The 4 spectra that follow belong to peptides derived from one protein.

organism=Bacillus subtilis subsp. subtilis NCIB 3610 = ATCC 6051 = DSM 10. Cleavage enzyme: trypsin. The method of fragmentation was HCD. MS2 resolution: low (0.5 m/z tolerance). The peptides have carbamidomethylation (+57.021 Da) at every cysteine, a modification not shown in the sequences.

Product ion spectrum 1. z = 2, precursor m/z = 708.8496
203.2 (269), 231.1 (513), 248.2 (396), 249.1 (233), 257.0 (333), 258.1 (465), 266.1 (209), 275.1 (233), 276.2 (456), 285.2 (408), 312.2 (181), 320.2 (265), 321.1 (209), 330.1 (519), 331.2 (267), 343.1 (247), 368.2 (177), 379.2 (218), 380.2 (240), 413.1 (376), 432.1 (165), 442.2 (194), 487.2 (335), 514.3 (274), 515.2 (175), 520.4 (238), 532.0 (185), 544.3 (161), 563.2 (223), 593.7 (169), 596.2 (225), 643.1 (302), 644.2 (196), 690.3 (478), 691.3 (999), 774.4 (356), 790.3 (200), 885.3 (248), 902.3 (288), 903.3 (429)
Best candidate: TEFHQFITHEK (confidence 99%)
Fragment annotation: y2 (276.2), y3 (413.1), y4 (514.3), y6 (774.4), y7 (902.3), y8²⁺ (520.4), y9²⁺ (593.7), b2 (231.1), b5 (643.1), b6 (790.3), b7 (903.3), a2 (203.2), a4 (487.2), b7-H2O or y7-NH3 (885.3)

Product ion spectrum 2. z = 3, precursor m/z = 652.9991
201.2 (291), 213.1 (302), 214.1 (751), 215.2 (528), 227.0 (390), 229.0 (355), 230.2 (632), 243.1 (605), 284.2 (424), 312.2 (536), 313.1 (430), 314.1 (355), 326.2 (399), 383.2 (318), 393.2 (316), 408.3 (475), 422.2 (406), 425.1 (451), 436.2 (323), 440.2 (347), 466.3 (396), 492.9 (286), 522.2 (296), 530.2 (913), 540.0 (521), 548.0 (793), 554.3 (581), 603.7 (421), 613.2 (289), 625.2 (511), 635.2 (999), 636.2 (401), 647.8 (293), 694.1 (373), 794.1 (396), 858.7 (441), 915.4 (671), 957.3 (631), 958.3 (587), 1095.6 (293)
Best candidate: KLETVYEHSEQFYKR (confidence 99%)
Fragment annotation: y3 (466.3), y4 (613.2), y7 (957.3), y8²⁺ (548.0), y10²⁺ (694.1), y12²⁺ (794.1), y13²⁺ (858.7), y14²⁺ (915.4), a2 (214.1)

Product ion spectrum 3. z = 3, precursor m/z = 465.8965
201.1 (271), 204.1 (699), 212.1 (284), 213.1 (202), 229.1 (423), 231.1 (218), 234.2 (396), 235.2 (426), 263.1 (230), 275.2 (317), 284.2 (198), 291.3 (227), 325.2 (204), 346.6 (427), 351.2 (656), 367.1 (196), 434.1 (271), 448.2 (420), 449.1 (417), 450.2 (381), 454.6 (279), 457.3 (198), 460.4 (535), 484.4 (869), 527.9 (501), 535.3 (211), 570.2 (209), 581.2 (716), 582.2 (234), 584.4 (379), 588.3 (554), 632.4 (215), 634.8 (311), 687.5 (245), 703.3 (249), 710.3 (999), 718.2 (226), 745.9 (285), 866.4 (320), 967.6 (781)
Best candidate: NNLSSDDDFIKK (confidence 99%)
Fragment annotation: y2 (275.2), y4 (535.3), y8 (967.6), y8²⁺ (484.4), y9²⁺ (527.9), y10²⁺ (584.4), b2 (229.1), b2-NH3 (212.1), b3-NH3 (325.2), a2 (201.1), y5-H2O or y11-H2O²⁺ (632.4)

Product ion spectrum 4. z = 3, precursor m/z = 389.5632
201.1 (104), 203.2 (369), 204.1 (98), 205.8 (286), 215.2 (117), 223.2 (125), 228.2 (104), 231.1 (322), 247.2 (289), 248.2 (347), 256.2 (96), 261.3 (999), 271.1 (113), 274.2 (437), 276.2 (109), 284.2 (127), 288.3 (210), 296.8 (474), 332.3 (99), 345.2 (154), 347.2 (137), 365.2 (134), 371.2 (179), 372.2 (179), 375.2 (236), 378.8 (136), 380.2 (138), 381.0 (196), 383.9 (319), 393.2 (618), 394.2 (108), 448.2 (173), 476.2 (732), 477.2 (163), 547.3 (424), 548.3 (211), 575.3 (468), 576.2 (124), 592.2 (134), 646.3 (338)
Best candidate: RVHQAVTSLR (confidence 99%)
Fragment annotation: y3 (375.2), y4 (476.2), y5 (575.3), y6 (646.3), b2 (256.2), b3 (393.2), b4²⁺ (261.3), b5 (592.2), b5²⁺ (296.8), b6³⁺ (231.1), y2-NH3 (271.1), a3 (365.2), precursor-H2O³⁺ (383.9), b3 13C (394.2), y4 13C (477.2), y5 13C (576.2)

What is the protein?
Uncharacterized EAL-domain containing protein YkuI (ykuI, O35014).

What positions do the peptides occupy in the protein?
TEFHQFITHEK (252-262), KLETVYEHSEQFYKR (264-278), RVHQAVTSLR (278-287), NNLSSDDDFIKK (289-300).

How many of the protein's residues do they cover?
12% of the protein: 47 of 407 residues.